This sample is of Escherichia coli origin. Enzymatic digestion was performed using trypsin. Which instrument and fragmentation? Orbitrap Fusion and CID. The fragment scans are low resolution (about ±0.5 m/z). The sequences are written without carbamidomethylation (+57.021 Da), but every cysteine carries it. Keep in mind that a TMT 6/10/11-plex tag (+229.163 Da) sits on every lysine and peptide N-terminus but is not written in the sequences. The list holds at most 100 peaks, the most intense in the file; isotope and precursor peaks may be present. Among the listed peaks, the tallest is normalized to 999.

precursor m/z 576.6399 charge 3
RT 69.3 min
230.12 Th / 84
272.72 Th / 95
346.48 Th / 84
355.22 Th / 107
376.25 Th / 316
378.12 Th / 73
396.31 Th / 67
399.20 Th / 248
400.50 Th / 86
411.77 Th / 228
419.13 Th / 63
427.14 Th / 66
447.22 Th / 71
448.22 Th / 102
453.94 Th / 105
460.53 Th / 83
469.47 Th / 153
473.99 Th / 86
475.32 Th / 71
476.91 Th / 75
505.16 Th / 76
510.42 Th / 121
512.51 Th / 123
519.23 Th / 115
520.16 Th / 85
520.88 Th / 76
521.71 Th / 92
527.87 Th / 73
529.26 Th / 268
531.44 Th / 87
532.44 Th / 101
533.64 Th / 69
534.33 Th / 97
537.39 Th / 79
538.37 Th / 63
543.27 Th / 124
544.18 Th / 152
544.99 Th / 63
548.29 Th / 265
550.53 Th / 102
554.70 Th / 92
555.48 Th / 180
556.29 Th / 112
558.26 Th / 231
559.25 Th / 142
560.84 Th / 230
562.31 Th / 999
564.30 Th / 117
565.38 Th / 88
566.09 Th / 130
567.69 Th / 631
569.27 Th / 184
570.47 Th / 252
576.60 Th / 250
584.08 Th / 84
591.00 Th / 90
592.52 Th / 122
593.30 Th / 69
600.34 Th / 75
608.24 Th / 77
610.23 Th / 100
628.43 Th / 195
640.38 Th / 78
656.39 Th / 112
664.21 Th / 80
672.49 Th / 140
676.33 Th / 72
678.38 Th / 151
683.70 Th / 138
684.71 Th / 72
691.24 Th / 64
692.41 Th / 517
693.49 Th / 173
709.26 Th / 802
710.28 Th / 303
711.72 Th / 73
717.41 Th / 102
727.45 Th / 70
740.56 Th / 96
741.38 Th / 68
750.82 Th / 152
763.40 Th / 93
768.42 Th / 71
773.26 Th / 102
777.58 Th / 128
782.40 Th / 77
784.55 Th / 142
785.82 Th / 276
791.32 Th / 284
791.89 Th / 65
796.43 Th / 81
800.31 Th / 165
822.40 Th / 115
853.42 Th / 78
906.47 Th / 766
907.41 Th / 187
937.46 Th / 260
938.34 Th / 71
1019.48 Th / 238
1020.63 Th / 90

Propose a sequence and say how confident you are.
#1 GLEYVDIFYSHR - secure

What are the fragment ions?
399.20	y3
411.77	y6++
453.94	b6++
469.47	y7++
529.26	b3
562.31	y4
584.08	b8++
600.34	y9++
691.24	y5-H2O
692.41	b4
693.49	b4 iso1
709.26	y5
710.28	y5 iso1
763.40	a5
768.42	b11-H2O++
777.58	b11++
822.40	y6
906.47	b6
907.41	b6 iso1
937.46	y7
938.34	y7 iso1
1019.48	b7 or y8-NH3

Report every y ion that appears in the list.
y3, y4, y5, y6, y7 and y9.

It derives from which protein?
L-glyceraldehyde 3-phosphate reductase (gpr, Q8X529), residues 128 to 139.